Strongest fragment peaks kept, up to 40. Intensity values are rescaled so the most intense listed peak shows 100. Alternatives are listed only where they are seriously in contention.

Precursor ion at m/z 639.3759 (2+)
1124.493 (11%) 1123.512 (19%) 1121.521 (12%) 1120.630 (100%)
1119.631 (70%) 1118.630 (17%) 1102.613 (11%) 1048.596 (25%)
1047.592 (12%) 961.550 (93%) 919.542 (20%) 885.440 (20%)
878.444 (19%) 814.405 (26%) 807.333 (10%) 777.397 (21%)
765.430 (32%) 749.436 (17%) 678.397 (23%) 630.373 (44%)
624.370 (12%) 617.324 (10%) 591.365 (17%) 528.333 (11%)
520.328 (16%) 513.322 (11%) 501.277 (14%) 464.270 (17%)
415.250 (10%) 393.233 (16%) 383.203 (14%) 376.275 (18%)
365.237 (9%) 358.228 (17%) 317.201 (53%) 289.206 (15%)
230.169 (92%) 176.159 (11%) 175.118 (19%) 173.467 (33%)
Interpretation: [TMT6plex]-SPVSSAGSK[TMT6plex] 0.99
Monoisotopic mass: 1276.7393 Da | Precursor error: -1.6 ppm | Bond coverage: 6 of 8 | Source protein: Uncharacterized protein (CTHT_0062390, G0SE46) | Taxon: Chaetomium thermophilum | Observed mass: 1276.737 Da
Matched peaks:
230.17: cleaved tag
289.21: a1
317.20: b1
376.28: y1
513.32: b3
520.33: y3
591.37: y4
630.37: p-18(2+)
678.40: y5
765.43: y6
961.55: y8
Probable co-eluting peptide: [TMT6plex]-YAPSETPQR/2 at m/z 639.34, with y1 175.12, b2 464.27, y4 501.28, b5 777.40, y7 814.41, b6 878.44, y8 885.44

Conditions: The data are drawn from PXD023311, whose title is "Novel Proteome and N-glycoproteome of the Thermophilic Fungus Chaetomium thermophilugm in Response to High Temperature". Species: Thermochaetoides thermophila. Experimental condition: strain: CGMCC 3.17990; material: mycelium; medium: CCM medium; time: 3 days growth; temperature: 30, 50 and 55 °C mixed in one TMT set; fraction: 12. Protein cleavage by trypsin. The mass spectrometer used was Q Exactive Plus, with HCD as the fragmentation method.